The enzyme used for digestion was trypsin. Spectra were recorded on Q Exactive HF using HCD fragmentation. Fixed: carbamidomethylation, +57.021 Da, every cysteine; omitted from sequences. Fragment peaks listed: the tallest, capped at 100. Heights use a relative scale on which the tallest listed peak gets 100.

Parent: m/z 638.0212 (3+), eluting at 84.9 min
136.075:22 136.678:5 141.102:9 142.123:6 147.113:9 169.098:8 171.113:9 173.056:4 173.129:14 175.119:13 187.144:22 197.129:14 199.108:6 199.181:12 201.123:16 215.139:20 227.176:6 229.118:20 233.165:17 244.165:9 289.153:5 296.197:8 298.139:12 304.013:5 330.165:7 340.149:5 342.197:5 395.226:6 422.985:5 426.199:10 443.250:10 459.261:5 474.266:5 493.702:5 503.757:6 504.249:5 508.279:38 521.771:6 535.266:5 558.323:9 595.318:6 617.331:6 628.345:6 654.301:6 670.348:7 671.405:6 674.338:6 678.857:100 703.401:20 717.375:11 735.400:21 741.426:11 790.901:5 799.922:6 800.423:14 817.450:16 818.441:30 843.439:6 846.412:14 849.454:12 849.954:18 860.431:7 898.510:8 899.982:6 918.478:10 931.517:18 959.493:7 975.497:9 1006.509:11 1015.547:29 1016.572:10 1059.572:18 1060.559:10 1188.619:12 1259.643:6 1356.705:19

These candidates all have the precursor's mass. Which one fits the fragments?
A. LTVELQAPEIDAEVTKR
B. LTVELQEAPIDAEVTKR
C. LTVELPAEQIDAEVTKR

Which one? C, LTVELPAEQIDAEVTKR.

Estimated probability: 99%
Assigned peaks: 141.102 internal PA-CO, 169.098 internal PA, 173.129 internal TV-CO, 175.119 y1, 187.144 a2, 197.129 b2-H2O, 201.123 internal TV, 215.139 b2, 229.118 internal VE, 296.197 b3-H2O, 298.139 internal PAE, 330.165 internal TVE, 426.199 internal PAEQ, 443.250 b4, 521.771 y9-NH3++, 670.348 y12-NH3++, 678.857 y12++, 703.401 y6, 735.400 y13++, 799.922 y14++, 800.423 y7-H2O, 818.441 y7, 849.454 y15++, 849.954 y15++ M+1, 899.982 y16++, 931.517 y8, 1059.572 y9, 1188.619 y10, 1259.643 y11, 1356.705 y12